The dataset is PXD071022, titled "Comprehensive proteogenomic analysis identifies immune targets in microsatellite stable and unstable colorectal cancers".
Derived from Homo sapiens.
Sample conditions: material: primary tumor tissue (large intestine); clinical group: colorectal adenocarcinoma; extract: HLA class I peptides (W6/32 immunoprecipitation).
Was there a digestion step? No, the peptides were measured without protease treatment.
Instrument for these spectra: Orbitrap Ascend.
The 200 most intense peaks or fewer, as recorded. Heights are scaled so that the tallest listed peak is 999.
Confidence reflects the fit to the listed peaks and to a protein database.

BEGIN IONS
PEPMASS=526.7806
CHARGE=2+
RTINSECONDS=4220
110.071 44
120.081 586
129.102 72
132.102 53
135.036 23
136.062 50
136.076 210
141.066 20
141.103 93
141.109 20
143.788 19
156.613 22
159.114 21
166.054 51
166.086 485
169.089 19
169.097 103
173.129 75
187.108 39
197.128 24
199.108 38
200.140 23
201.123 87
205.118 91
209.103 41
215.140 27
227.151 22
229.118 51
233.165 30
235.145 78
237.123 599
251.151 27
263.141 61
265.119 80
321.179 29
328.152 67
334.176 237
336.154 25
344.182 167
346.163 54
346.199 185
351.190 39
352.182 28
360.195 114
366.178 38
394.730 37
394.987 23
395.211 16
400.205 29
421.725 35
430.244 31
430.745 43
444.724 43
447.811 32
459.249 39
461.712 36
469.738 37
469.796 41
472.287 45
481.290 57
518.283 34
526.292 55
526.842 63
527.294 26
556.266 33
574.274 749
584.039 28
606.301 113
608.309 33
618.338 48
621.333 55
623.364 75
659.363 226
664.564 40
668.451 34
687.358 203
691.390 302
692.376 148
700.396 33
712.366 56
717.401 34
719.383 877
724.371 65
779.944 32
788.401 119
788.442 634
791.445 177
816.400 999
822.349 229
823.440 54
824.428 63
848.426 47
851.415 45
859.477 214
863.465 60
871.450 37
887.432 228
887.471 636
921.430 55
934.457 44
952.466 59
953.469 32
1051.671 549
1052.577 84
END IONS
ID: TYARNLPAF - 99%
Modified residues: none
Theoretical neutral mass: 1051.5451 Da
Mass error: +1.5 ppm
Share of listed intensity explained: 42%
Order taken from the database: T1-Y2, R4-N5
Interpreted peaks: 120.081 immonium F | 136.076 immonium Y | 166.086 y1 | 237.123 y2 | 265.119 b2 | 334.176 y3 | 336.154 b3 | 351.190 b6-H2O++ | 360.195 b6++ | 400.205 b7-NH3++ | 481.290 int RNLP | 606.301 b5 | 691.390 a6 | 717.401 y6 | 719.383 b6 | 788.442 y7 | 859.477 a8 | 887.471 b8
Looks chimeric with: HAHLDIEAF, 2+, precursor 526.76. Ions: 209.103 b2 | 346.163 b3 | 459.249 b4 | 574.274 b5 | 687.358 b6 | 816.400 b7 | 887.432 b8